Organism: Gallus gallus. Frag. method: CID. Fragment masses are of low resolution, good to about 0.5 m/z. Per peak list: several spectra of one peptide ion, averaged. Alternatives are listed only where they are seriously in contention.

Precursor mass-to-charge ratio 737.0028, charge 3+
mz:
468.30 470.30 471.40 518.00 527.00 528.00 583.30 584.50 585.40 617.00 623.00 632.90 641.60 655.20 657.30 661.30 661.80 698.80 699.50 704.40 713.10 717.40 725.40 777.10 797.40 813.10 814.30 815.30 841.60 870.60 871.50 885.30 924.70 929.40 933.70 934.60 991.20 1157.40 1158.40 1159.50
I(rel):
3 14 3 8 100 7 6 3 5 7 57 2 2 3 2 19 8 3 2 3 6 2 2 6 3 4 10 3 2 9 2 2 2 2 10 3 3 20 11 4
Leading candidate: VEDPSEKC[+57.0215]PDVRPDDHTGR
Confidence in the match: almost certain
Could also be: nothing close
Modifications: carbamidomethylation on C8 | Chemical formula: C89H141N29O35S | Source protein: Mucin-5B (MUC5B, Q98UI9) | Taxon: Gallus gallus | Order not fixed by the main ion series: V1-E2, P4-S5, P9-D10, V11-R12, P13-D14, H16-R19
Peaks accounted for: 470.30: y4, 585.40: y5 +D, 797.40: y7 +PD, 527.00: y9 2+ +VR, 632.90: y11 2+ +PD, 713.10: y12 2+ +C[+57.0215], 777.10: y13 2+ +K, 841.60: y14 2+ +E, 933.70: y16 2+ +PS, 623.00: y16 3+, 991.20: y17 2+ +D, 661.30: y17 3+, 657.30: b6, 1157.40: b10, 813.10: b14 2+, 870.60: b15 2+ +D, 518.00: y9-H2O 2+, 471.40: y4 iso1, 1158.40: b10 iso1